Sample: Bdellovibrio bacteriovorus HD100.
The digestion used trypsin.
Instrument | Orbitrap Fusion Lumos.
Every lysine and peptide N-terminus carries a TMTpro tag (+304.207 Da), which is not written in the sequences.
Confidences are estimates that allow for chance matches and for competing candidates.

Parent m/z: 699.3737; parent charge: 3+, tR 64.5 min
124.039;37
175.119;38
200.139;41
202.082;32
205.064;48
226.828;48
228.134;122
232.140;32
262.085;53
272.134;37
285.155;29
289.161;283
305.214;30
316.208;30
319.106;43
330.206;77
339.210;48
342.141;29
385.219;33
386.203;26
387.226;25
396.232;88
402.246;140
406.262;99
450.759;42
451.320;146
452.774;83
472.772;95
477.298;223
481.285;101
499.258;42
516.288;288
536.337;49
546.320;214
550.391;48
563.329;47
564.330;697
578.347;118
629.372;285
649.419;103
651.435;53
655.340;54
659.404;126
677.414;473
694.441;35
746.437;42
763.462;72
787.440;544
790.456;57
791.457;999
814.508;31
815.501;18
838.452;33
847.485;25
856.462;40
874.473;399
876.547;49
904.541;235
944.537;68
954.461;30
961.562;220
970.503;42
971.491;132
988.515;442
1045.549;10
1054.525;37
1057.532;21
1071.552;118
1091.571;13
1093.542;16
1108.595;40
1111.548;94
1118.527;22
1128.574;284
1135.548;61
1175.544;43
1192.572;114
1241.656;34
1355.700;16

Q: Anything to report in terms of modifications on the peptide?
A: The answer is yes: oxidation on M8.

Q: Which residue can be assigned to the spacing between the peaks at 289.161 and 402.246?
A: A gap of 113.085 fits leucine or isoleucine (L/I), residue mass 113.084.

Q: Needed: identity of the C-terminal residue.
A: R, that is, arginine.

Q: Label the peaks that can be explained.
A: 791.457 b5+, 564.330 b3+, 787.440 y8+, 677.414 b4+, 988.515 y10+, 874.473 y9+, 516.288 y5+, 629.372 y6+, 1128.574 y12-CH4SO+, 289.161 y3+, 904.541 b6+, 477.298 b2+, 961.562 b7+, 546.320 b3-H2O+, 402.246 y4+, 971.491 y10-NH3+, 659.404 b4-H2O+, 228.134 internal-IN, 1071.552 y11-CH4SO+, 1192.572 y12+, 649.419 a4+, 406.262 b1+, 763.462 a5+, 944.537 b7-NH3+, 1135.548 y11+, 262.085 internal-M(+15.99)N, 536.337 a3+, 876.547 a6+, 205.064 internal-GM(+15.99), 319.106 internal-GM(+15.99)N, 1175.544 y12-NH3+, 970.503 y10-H2O+, 499.258 y5-NH3+, 200.139 internal-IN-CO, 856.462 y9-H2O+, 1108.595 b8+, 175.119 y1+, 272.134 y3-NH3+, 1241.656 y13-CH4SO+, 385.219 y4-NH3+, 232.140 y2+, 202.082 internal-NS, 305.214 cleaved tag, 285.155 internal-NLG, 386.203 internal-ASIN, 1118.527 y11-NH3+, 1355.700 y14-CH4SO+, 1091.571 b8-NH3+

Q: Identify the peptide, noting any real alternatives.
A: TASINLGM(+15.99)NSSALNIGGR 99%
Likely co-fragmented peptide: TATPATASQFYTVK/3 at m/z 698.73, with 451.320 y1+, 550.391 y2+, 578.347 b3+, 651.435 y3+, 746.437 b5+, 847.485 b6+